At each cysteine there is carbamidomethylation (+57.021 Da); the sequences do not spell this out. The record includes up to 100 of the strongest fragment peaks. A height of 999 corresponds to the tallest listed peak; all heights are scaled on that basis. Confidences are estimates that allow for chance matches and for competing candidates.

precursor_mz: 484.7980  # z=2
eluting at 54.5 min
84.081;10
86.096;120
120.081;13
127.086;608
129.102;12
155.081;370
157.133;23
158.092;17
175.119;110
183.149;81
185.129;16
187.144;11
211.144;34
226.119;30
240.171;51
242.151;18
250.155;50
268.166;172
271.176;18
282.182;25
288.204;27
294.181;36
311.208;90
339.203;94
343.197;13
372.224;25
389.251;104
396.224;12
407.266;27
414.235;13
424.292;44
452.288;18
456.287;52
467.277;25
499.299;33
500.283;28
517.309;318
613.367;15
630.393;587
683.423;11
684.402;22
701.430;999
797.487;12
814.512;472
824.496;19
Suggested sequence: GPLALQTLR, probability 0.99
PTMs: none; Theoretical neutral mass: 967.5815 Da; Backbone bonds with an ion: 8 of 8; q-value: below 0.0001; Organism: Pisum sativum; Measured neutral mass: 967.581 Da
Matched peaks: y(6) (701.430), a(2) (127.086), y(5) (630.393), y(7) (814.512), b(2) (155.081), y(4) (517.309), b(3) (268.166), imm(L/I) (86.096), y(1) (175.119), y(3) (389.251), b(4) (339.203), a(4) (311.208), PL-CO internal (183.149), y(8)++ (456.287), a(3) (240.171), b(3)-H2O (250.155), a(5) (424.292), PL internal (211.144), y(4)-H2O (499.299), y(4)-NH3 (500.283), y(2) (288.204), PLA internal (282.182), y(3)-NH3 (372.224), LA-CO internal (157.133), y(6)-NH3 (684.402), y(2)-NH3 (271.176), b(5) (452.288), LQ internal (242.151), y(1)-NH3 (158.092), LA internal (185.129), y(5)-NH3 (613.367), LQT internal (343.197), ALQT internal (414.235), y(7)-NH3 (797.487), y(6)-H2O (683.423)

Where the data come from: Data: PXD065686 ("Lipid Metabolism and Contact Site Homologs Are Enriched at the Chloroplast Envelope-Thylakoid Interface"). Organism: Lathyrus oleraceus. Experimental condition: material: chloroplast membrane fraction; extract: sucrose gradient membrane fraction, in-gel tryptic digest. The protein sample was treated with trypsin for digestion. Measured on Orbitrap Eclipse.